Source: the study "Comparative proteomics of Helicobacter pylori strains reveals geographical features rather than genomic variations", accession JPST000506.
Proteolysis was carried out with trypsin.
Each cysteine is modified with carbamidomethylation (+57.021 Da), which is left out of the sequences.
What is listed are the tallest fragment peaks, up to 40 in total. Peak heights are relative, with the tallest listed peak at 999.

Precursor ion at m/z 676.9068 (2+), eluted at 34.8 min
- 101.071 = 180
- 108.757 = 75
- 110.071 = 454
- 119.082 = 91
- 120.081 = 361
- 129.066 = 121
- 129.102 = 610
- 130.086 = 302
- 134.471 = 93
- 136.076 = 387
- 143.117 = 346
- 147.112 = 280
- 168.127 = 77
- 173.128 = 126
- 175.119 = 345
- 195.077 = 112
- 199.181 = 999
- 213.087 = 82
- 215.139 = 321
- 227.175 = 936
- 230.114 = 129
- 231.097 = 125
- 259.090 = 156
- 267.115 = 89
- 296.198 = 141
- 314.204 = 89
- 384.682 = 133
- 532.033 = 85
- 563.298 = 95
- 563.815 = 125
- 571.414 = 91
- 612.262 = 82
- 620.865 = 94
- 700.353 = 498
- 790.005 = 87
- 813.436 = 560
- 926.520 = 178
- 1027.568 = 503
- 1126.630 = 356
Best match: ILVTLLHEMKR (confidence 0.99)
Molecular formula: C61H109N17O15S
Monoisotopic mass: 1351.8010 Da
Mass error: -1.4 ppm
Share of listed intensity explained: 56%
Backbone bonds with an ion: 7 of 10
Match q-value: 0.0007
Neutral mass: 1351.799 Da
Residues the ladder does not order: E8-K10
Fragment matches: 175.119 y1, 563.298 y4, 700.353 y5, 813.436 y6, 926.520 y7, 1027.568 y8, 1126.630 y9, 563.815 y9²⁺, 227.175 b2, 199.181 a2, 215.139 internal TL, 296.198 internal LVT-H2O, 314.204 internal LVT, 110.071 imm(H)